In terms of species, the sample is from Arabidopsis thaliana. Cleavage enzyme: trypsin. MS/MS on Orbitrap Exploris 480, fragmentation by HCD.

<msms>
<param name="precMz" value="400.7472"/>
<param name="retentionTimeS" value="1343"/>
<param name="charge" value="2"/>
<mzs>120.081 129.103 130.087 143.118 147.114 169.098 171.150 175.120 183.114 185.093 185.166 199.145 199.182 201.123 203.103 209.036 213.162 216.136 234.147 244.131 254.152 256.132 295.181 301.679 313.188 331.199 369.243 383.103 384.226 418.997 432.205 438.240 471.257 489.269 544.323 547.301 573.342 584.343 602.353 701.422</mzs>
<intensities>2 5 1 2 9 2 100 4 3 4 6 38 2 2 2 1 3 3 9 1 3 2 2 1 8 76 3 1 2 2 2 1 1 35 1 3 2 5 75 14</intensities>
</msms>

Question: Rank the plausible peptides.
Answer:
#1 VVISAPSK	firm, 99%

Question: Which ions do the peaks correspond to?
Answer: {"171.150": "a2", "331.199": "y3", "602.353": "y6", "199.145": "b2", "489.269": "y5", "701.422": "y7", "147.114": "y1", "234.147": "y2", "313.188": "y3-H2O", "185.166": "VI-CO internal", "129.103": "y1-H2O", "584.343": "y6-H2O", "185.093": "PS internal", "183.114": "IS-H2O internal", "216.136": "y2-H2O", "213.162": "VI internal", "201.123": "IS internal", "169.098": "AP internal", "384.226": "y4-H2O", "256.132": "SAP internal", "471.257": "y5-H2O", "130.087": "y1-NH3", "301.679": "y6++"}

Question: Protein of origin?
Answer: Glyceraldehyde-3-phosphate dehydrogenase GAPC2, cytosolic (GAPC2, Q9FX54), residues 123 to 130; it is shared, with other genes numbering 6.

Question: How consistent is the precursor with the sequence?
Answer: Error in ppm: -0.6 (calculated m/z 400.7475).

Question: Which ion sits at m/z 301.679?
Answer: Peak m/z 301.679 -> y6++: the last 6 residues (ISAPSK), charge 2+.

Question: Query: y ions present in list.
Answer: y1, y2, y3, y5, y6 and y7.